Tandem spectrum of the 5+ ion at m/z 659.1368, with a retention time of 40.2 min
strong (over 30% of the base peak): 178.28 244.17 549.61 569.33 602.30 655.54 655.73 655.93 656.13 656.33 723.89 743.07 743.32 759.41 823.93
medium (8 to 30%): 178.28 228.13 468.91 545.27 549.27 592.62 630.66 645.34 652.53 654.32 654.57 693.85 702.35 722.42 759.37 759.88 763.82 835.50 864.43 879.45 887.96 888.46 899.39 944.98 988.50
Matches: {"HSKPTQANPQGGISNQEAPIHVSNVMPLDPK": "fairly high, 90%"}
Theoretical neutral mass: 3290.6466 Da | Matched intensity: 70% | Cleavages seen: 11 of 30 | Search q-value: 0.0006 | Neutral mass: 3290.648 Da
Assigned peaks: 602.30 is b12(2+) | 759.41 is y14(2+) | 244.17 is y2 | 823.93 is y15(2+) | 569.33 is y5 | 656.13 is parent-NH3(5+) iso2 | 655.93 is parent-NH3(5+) iso1 | 656.33 is parent-NH3(5+) iso3 | 549.61 is b16(3+) iso1 | 655.54 is parent-H2O(5+) | 655.73 is parent-NH3(5+) | 723.89 is y13(2+) | 888.46 is y16(2+) iso1 | 944.98 is y17(2+) | 549.27 is b16(3+) | 702.35 is b14(2+) | 759.88 is b15(2+) iso1 | 693.85 is b14-NH3(2+) | 545.27 is b10(2+) | 887.96 is y16(2+) | 759.37 is b15(2+) | 864.43 is b8 | 228.13 is internal-GGI | 988.50 is y18(2+) | 879.45 is y16-NH3(2+)

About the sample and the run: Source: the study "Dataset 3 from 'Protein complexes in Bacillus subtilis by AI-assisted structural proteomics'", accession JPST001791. Source species: Bacillus subtilis subsp. subtilis str. 168. Conditions of this sample: strain: 168; material: cells, soluble proteome; treatment: in-cell crosslinking with DSSO; extract: crosslinked peptides enriched by cation exchange and size exclusion chromatography. Digestion enzyme: trypsin. Measurements were performed with Orbitrap Fusion Lumos as the instrument.